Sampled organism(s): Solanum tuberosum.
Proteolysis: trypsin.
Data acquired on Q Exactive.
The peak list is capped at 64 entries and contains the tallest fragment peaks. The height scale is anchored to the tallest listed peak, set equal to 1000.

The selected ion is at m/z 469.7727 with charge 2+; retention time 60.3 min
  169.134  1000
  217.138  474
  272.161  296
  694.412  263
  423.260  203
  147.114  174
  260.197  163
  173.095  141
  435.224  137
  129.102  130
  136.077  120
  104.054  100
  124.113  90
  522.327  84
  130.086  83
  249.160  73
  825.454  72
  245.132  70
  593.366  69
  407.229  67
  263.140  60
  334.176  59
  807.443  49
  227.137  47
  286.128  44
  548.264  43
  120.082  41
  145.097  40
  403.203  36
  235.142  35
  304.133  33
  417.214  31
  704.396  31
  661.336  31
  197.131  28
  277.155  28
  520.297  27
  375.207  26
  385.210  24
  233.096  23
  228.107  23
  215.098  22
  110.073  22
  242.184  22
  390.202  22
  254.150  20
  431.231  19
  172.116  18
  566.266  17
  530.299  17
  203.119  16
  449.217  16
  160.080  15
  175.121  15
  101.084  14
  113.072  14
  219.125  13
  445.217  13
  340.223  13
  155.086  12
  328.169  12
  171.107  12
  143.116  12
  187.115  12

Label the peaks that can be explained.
{"104.054": "immonium M", "129.102": "y1-H2O", "130.086": "y1-NH3", "136.077": "immonium Y", "147.114": "y1", "217.138": "a2", "233.096": "int MT", "245.132": "b2", "249.160": "int YI-CO", "254.150": "int TAV-H2O", "260.197": "y2", "263.140": "int VY", "272.161": "int TAV", "277.155": "int YI", "304.133": "int MTA", "328.169": "b3-H2O", "334.176": "int AVY", "403.203": "int MTAV", "417.214": "b4", "423.260": "y3", "435.224": "int TAVY", "522.327": "y4", "593.366": "y5", "661.336": "b6-H2O", "694.412": "y6", "807.443": "y7-H2O", "825.454": "y7"}

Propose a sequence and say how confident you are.
LMTAVYIK (prob. 99%)